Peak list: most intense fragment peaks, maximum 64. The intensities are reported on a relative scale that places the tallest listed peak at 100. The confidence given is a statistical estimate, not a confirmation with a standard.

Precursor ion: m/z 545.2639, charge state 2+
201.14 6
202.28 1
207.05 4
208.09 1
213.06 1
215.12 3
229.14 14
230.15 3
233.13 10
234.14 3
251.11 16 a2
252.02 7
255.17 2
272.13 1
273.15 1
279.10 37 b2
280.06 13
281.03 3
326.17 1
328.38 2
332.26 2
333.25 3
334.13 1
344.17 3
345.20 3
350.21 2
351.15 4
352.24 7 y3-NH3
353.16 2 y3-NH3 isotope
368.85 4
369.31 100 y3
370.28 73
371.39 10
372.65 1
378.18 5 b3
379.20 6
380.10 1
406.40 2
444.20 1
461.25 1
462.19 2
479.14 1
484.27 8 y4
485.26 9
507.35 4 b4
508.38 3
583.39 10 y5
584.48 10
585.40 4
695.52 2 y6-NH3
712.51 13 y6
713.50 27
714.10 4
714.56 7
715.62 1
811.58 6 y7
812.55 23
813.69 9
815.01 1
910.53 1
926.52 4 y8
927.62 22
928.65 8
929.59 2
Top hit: YDVEVDPPR, 99%
PTMs: none
Chemical formula: C48H72N12O17
Theoretical neutral mass: 1088.5138 Da
Precursor mass error: -0.5 ppm
Bond coverage: 6 of 8
Neutral mass: 1088.513 Da

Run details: Source species: Arabidopsis thaliana. Sample conditions: genotype: DCS4 overexpression (Flag tag); treatment: immunoprecipitation bait DCS4 (Flag tag). Enzyme used for proteolysis: trypsin. MS/MS on Orbitrap Fusion, fragmentation by HCD. MS2 resolution: low (0.5 m/z tolerance).